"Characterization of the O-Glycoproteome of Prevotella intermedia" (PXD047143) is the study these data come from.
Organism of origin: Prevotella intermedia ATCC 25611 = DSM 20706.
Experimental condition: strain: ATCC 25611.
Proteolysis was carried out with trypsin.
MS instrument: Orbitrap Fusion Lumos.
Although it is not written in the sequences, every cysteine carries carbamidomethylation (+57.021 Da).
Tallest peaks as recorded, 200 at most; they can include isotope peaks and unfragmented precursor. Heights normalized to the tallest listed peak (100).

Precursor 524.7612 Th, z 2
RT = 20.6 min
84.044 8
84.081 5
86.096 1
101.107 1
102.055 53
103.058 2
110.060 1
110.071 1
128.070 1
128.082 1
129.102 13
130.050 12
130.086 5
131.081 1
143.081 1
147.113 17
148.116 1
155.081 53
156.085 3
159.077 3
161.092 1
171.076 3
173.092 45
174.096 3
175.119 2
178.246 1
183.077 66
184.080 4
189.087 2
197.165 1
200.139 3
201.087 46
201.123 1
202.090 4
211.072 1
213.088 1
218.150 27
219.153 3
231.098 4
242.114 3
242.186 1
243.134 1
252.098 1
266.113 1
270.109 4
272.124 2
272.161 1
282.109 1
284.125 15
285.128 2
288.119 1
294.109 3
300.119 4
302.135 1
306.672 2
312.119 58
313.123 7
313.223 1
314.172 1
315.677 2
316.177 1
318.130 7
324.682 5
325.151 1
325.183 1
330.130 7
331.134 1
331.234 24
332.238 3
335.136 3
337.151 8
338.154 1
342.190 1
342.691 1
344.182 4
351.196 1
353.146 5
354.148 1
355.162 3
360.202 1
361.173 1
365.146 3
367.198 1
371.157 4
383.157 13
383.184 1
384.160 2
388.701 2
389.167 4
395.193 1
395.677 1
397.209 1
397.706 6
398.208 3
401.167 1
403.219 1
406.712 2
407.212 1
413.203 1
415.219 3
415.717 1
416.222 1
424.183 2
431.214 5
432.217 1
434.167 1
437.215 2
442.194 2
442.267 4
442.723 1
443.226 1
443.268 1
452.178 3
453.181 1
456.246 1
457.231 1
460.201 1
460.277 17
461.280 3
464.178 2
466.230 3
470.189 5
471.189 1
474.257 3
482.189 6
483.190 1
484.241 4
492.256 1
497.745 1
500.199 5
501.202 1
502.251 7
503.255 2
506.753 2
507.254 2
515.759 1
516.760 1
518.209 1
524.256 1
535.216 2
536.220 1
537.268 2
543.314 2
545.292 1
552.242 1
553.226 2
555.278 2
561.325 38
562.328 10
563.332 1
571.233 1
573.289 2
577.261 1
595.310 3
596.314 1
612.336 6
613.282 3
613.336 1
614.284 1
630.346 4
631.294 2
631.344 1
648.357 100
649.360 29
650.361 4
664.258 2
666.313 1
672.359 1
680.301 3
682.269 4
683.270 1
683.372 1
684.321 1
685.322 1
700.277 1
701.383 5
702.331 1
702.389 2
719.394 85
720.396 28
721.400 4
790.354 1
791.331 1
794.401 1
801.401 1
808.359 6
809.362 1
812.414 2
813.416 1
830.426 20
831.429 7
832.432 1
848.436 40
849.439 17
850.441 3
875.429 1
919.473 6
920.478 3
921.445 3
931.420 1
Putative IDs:
#1 EAEASTELAK (confidence 99%)
Formula: C43H73N11O19
Calculated monoisotopic mass: 1047.5084 Da
Observed mass: 1047.508 Da
Order not shown by the fragments: none
Peaks accounted for: {"84.044": "imm E-H2O", "84.081": "imm K-NH3", "86.096": "imm L/I", "101.107": "imm K", "102.055": "a1", "103.058": "a1 iso1", "129.102": "y1-H2O", "130.086": "y1-NH3", "131.081": "int(AS-CO)", "147.113": "y1", "148.116": "y1 iso1", "159.077": "int(AS)", "161.092": "int(ST-CO)", "171.076": "int(ST-H2O)", "173.092": "a2", "174.096": "a2 iso1", "183.077": "b2-H2O", "184.080": "b2-H2O iso1", "189.087": "int(ST)", "200.139": "y2-H2O", "201.087": "b2", "201.123": "y2-NH3", "202.090": "b2 iso1", "213.088": "int(TE-H2O)", "218.150": "y2", "219.153": "y2 iso1", "231.098": "int(TE)", "243.134": "int(EL)", "270.109": "int(EAS-H2O)", "272.124": "int(AEA)", "272.161": "y5-H2O++", "288.119": "int(EAS)", "300.119": "int(STE-H2O)", "302.135": "a3", "312.119": "b3-H2O", "313.123": "b3-H2O iso1", "313.223": "y3-H2O", "314.172": "int(ELA)", "315.677": "y6-H2O++", "316.177": "y6-H2O++ iso1", "318.130": "int(STE)", "324.682": "y6++", "325.183": "y6++ iso1", "330.130": "b3", "331.134": "b3 iso1", "331.234": "y3", "332.238": "y3 iso1", "344.182": "int(TEL)", "351.196": "y7-H2O++", "360.202": "y7++", "383.157": "b4-H2O", "384.160": "b4-H2O iso1", "389.167": "int(EAST)", "401.167": "b4", "415.219": "int(TELA)", "416.222": "int(TELA) iso1", "431.214": "int(STEL)", "432.217": "int(STEL) iso1", "442.267": "y4-H2O", "443.268": "y4-H2O iso1", "460.277": "y4", "461.280": "y4 iso1", "470.189": "b5-H2O", "471.189": "b5-H2O iso1", "515.759": "parent-H2O++", "543.314": "y5-H2O", "561.325": "y5", "562.328": "y5 iso1", "563.332": "y5 iso2", "571.233": "b6-H2O", "630.346": "y6-H2O", "631.344": "y6-H2O iso1", "648.357": "y6", "649.360": "y6 iso1", "650.361": "y6 iso2", "700.277": "b7-H2O", "701.383": "y7-H2O", "702.389": "y7-H2O iso1", "719.394": "y7", "720.396": "y7 iso1", "721.400": "y7 iso2", "830.426": "y8-H2O", "831.429": "y8-H2O iso1", "832.432": "y8-H2O iso2", "848.436": "y8", "849.439": "y8 iso1", "850.441": "y8 iso2", "919.473": "y9", "920.478": "y9 iso1"}
Likely interfering peptide: KIQQDFDR/2 at m/z 525.27, with y1 175.119, b2 242.186, y3 437.215, y4 552.242, b5 613.336, y5 680.301, y6 808.359, b7 875.429, y7 921.445